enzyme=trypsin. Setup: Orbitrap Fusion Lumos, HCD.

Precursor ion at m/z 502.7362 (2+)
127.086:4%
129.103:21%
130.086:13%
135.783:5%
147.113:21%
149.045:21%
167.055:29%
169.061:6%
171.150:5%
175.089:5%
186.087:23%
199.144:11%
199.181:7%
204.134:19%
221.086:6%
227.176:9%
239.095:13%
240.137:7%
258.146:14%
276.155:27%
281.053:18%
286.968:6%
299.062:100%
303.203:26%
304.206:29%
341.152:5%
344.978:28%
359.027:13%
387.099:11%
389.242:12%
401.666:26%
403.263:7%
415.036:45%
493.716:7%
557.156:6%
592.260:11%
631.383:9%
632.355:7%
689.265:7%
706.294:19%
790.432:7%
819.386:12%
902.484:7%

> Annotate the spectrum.
y1 147.113; y2 276.155; y5 592.260; y6 706.294; y7 819.386; b2 186.087; y1-H2O 129.103; y1-NH3 130.086; y2-H2O 258.146; y6-NH3 689.265; b2-NH3 169.061

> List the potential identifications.
ANINSDNEK
Estimated confidence: 99%

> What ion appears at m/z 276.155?
m/z 276.155: y2, the last 2 residues (EK), charge 1+.

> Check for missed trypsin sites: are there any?
None present.

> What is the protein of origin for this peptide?
ATP-dependent DNA/RNA helicase DHX36 (Dhx36, Q8VHK9), residues 814 to 822.

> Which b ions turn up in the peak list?
b2.